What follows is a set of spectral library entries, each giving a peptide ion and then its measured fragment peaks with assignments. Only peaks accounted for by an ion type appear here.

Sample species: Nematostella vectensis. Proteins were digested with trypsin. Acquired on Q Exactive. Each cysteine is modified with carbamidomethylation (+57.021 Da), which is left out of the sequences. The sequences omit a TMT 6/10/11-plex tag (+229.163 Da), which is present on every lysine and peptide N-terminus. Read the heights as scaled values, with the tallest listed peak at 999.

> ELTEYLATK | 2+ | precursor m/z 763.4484
x=102.055 y=21 [immonium E]
x=136.075 y=88 [immonium Y]
x=230.169 y=999 [cleaved tag]
x=331.216 y=227 [a1]
x=359.211 y=629 [b1]
x=376.274 y=409 [y1]
x=394.159 y=28 [TEY internal]
x=444.301 y=109 [a2]
x=472.295 y=300 [b2]
x=477.322 y=356 [y2]
x=507.245 y=30 [LTEY internal]
x=545.348 y=37 [a3]
x=548.358 y=388 [y3]
x=555.333 y=33 [b3-H2O]
x=573.343 y=192 [b3]
x=661.442 y=243 [y4]
x=674.389 y=86 [a4]
x=702.384 y=469 [b4]
x=824.504 y=263 [y5]
x=837.453 y=99 [a5]
x=865.447 y=420 [b5]
x=950.536 y=45 [a6]
x=953.548 y=117 [y6]
x=978.530 y=348 [b6]
x=1049.569 y=250 [b7]
x=1054.593 y=209 [y7]
x=1132.603 y=28 [b8-H2O]
x=1150.612 y=90 [b8]
x=1167.679 y=178 [y8]
Confidence: very strong